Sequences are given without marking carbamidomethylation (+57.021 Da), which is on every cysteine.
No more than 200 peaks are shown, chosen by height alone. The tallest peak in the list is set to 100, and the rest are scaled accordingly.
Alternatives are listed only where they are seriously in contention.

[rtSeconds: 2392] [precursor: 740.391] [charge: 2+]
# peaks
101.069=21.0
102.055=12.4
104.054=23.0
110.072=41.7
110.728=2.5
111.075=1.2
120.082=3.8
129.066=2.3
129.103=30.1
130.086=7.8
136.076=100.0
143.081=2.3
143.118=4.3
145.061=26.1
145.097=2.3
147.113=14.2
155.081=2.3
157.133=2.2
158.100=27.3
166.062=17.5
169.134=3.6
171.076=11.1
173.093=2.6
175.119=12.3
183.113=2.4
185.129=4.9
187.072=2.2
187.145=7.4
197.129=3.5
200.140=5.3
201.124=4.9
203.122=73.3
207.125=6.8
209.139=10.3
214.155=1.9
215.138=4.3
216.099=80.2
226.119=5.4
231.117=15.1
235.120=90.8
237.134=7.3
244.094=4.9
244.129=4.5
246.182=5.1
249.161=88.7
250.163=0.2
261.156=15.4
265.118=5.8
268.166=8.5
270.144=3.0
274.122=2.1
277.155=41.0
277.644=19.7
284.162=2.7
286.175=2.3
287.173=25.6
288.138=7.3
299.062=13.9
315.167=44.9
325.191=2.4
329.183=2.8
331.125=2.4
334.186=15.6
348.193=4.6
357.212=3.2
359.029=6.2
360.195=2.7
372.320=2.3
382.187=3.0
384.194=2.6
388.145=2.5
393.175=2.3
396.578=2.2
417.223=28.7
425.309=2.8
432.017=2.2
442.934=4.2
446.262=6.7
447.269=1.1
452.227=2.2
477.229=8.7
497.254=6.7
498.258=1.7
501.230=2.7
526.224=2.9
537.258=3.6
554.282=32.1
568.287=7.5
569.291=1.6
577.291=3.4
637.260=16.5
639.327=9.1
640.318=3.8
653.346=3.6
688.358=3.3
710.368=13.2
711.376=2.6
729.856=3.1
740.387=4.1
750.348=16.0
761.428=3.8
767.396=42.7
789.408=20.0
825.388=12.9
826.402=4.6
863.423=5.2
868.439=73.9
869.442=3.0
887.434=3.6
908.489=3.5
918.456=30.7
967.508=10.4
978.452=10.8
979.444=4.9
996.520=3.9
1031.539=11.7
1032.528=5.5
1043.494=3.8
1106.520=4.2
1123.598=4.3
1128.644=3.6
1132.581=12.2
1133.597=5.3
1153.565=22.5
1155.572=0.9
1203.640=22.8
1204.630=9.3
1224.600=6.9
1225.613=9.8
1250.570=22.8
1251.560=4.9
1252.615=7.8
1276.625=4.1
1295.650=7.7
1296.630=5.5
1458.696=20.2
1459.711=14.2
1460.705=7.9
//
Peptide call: YLATLETNQAEVK
Confidence: 0.99
Mods: none; Intensity explained: 24%; Backbone bonds with an ion: 9 of 12; Source protein: Aspartate--tRNA ligase (aspS, A0A0B7GXJ0); Order not shown by the fragments: Y1-L2, N8-Q9, A10-E11
Interpreted peaks: 102.055 [imm(E)]; 129.103 [y_1-H2O]; 130.086 [y_1-NH3]; 136.076 [imm(Y)]; 147.113 [y_1]; 246.182 [y_2]; 249.161 [a_2]; 250.163 [a_2+i]; 268.166 [internal-LAT-H2O]; 277.155 [b_2]; 286.175 [internal-LAT]; 348.193 [b_3]; 357.212 [y_3-H2O]; 446.262 [y_4]; 447.269 [y_4+i]; 688.358 [y_6]; 740.387 [prec^2]; 789.408 [y_7]; 918.456 [y_8]; 1031.539 [y_9]; 1132.581 [y_10]
Further peaks fit a co-eluting peptide: SGAVIPHVYAAGEVTGGVHGANR/3 at m/z 740.39, with 145.061 [b_2]; 175.119 [y_1]; 216.099 [b_3]; 315.167 [b_4]; 417.223 [y_4]; 554.282 [y_5]; 653.346 [y_6]; 710.368 [y_7]; 761.428 [b_8]; 767.396 [y_8]; 868.439 [y_9]; 967.508 [y_10]; 1123.598 [b_12]; 1153.565 [y_12]; 1295.650 [y_14]

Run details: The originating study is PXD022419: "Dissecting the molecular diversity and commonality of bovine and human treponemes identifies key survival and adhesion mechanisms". Conditions of this sample: material: cell pellet. Proteolysis: trypsin. What were the spectra measured on? Q Exactive.